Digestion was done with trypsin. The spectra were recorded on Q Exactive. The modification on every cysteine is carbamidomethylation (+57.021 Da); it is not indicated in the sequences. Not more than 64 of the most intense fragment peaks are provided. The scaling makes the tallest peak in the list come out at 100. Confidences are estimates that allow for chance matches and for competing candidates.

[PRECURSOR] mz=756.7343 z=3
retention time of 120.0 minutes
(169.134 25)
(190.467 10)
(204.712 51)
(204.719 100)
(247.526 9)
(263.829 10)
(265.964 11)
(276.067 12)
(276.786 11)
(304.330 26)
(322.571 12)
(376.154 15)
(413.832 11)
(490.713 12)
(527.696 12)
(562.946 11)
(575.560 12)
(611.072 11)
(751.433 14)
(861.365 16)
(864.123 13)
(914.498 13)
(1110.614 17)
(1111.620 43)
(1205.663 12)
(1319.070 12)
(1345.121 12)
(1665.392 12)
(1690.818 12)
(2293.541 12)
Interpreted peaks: y(7) 751.433; y(8) 914.498; y(10) 1110.614; b(3) 376.154; b(7) 861.365
Putative peptide: DM(ox)LINEEILAPVYYIIGGTK (90%)
Mods: oxidation on M2 | Formula: C104H166N22O32S | Backbone bonds with an ion: 5 of 19 | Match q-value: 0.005 | Measured neutral mass: 2267.181 Da | Order taken from the database: D1-L3, I4-E7, I8-A10, P11-V12, Y14-K20